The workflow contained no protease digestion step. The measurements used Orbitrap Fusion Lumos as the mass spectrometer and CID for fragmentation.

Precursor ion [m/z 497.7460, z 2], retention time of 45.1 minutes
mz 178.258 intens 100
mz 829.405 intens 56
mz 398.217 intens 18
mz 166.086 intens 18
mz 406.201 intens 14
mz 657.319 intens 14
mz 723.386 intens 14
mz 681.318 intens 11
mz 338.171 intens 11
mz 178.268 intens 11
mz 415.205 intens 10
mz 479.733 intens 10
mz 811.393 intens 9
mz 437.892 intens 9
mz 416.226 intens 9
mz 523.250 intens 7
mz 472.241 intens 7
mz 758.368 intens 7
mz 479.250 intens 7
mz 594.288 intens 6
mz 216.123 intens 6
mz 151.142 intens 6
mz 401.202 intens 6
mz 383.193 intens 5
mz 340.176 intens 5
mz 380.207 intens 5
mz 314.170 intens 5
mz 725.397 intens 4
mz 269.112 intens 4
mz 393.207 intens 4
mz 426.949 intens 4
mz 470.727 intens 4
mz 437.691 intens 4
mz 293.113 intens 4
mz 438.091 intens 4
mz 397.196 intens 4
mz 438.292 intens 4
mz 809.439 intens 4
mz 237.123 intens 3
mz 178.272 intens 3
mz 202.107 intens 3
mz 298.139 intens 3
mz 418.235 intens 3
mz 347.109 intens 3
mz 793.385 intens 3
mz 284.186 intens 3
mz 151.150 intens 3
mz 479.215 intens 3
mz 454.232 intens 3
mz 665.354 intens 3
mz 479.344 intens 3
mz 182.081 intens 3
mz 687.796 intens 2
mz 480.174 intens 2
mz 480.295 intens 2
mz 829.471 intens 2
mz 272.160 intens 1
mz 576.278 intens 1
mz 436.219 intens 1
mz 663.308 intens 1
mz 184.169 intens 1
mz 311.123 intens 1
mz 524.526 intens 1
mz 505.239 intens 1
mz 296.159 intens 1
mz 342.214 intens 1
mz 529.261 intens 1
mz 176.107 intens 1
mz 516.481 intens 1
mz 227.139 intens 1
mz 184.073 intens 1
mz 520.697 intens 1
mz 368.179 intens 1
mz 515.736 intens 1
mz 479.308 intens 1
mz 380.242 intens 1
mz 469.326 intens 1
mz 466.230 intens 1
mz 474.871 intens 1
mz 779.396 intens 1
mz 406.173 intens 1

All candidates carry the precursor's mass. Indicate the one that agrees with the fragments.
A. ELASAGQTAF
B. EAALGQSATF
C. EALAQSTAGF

A, that is, ELASAGQTAF.

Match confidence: 0.99
Assignments: [(166.086, "y1"), (237.123, "y2"), (272.160, "int LAS"), (296.159, "b3-H2O"), (314.170, "b3"), (338.171, "y3"), (383.193, "b4-H2O"), (401.202, "b4"), (454.232, "b5-H2O"), (466.230, "y4"), (472.241, "b5"), (505.239, "y5-H2O"), (523.250, "y5"), (529.261, "b6"), (576.278, "y6-H2O"), (594.288, "y6"), (657.319, "b7"), (663.308, "y7-H2O"), (681.318, "y7"), (758.368, "b8"), (811.393, "b9-H2O"), (829.405, "b9")]